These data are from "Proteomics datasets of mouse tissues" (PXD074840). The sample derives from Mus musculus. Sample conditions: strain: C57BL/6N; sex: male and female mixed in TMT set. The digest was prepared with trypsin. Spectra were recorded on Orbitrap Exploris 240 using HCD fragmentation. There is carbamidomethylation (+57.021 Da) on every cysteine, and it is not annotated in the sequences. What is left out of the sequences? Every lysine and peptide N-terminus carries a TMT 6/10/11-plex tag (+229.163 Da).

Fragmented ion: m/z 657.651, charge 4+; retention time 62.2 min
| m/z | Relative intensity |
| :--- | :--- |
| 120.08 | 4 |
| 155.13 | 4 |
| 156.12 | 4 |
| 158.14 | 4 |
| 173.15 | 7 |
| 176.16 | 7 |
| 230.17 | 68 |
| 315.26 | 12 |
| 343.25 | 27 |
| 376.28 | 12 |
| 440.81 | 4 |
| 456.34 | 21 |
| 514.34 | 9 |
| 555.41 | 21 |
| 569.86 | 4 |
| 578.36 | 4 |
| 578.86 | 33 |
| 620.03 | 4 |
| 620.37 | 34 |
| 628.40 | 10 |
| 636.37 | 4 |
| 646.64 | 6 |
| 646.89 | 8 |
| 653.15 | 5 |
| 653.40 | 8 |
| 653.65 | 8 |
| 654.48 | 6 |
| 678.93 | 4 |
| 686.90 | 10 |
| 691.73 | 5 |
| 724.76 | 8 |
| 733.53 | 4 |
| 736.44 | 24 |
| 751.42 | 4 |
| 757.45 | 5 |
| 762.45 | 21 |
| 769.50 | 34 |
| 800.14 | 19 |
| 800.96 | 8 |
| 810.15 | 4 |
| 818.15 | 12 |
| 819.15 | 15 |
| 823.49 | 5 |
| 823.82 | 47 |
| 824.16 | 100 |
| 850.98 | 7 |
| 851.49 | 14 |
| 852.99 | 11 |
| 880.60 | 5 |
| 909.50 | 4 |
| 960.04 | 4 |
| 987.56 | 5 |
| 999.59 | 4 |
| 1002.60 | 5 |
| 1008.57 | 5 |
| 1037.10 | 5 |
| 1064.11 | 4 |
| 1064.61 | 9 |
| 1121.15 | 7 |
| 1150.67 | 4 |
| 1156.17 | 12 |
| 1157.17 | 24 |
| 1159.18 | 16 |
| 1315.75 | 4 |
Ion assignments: [(376.28, "y_1 +K"), (733.53, "y_2 +K"), (880.60, "y_3 +F"), (440.81, "y_3^2"), (514.34, "y_4^2 +F"), (578.86, "y_5^2 +E"), (636.37, "y_6^2 +D"), (686.90, "y_7^2 +T"), (751.42, "y_8^2 +E"), (620.37, "y_9^3 +K"), (987.56, "y_10^2 +D"), (1037.10, "y_11^2 +V"), (691.73, "y_11^3"), (724.76, "y_12^3 +V"), (762.45, "y_13^3 +L"), (343.25, "b_1 +L"), (456.34, "b_2 +L"), (555.41, "b_3 +V"), (654.48, "b_4 +V"), (769.50, "b_5 +D"), (628.40, "b_7^2 +KE"), (678.93, "b_8^2 +T"), (736.44, "b_9^2 +D"), (800.96, "b_10^2 +E"), (569.86, "y_5-H2O^2"), (315.26, "a_1"), (653.15, "p-H2O^4"), (653.40, "p-NH3^4"), (120.08, "immonium F"), (230.17, "tag ion"), (653.65, "p-NH3^4 iso1")]
First choice: LLVVDKETDEFFKK - very strong, 99%
Mods: only the fixed ones
Theoretical neutral mass: 2626.5757 Da
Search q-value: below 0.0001
Protein: Na(+)/H(+) exchange regulatory cofactor NHE-RF1 (Nherf1, P70441)
Position in protein: 223-236
Species: Mus musculus
Observed mass: 2626.575 Da